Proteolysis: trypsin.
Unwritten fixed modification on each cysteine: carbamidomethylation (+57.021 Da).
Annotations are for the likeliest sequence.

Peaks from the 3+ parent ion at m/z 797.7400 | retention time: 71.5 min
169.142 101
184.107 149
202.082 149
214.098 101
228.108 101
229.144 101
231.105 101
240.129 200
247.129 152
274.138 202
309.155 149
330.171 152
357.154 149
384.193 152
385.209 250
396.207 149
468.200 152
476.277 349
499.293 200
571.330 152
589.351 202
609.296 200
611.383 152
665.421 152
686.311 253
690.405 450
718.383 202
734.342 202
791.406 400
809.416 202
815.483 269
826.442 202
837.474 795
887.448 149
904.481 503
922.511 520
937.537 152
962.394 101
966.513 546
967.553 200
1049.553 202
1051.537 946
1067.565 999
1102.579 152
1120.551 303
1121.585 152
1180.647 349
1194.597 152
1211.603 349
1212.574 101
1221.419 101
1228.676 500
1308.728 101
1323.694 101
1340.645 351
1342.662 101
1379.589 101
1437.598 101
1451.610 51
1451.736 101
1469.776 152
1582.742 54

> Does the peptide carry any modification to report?
Negative.

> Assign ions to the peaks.
1067.565 [y9+], 1051.537 [b10+], 837.474 [y7+], 966.513 [y8+], 922.511 [b9+], 904.481 [b9-H2O+], 690.405 [y6+], 791.406 [b8-H2O+], 476.277 [y4+], 1180.647 [y10+], 589.351 [y5+], 809.416 [b8+], 1049.553 [y9-H2O+], 609.296 [b6+], 184.107 [a2+], 202.082 [NS internal], 309.155 [b3+], 1451.736 [y12-H2O+]

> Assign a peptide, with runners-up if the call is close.
NPPVNSLSLECLTEFTISLEK
Probability correct: 0.99
Runners-up: n/a

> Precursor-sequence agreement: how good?
The expected m/z is 797.7419, making the error -2.4 ppm.

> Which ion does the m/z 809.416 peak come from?
The ion b8+ gives the peak at m/z 809.416; it corresponds to the first 8 residues (NPPVNSLS), charge 1+.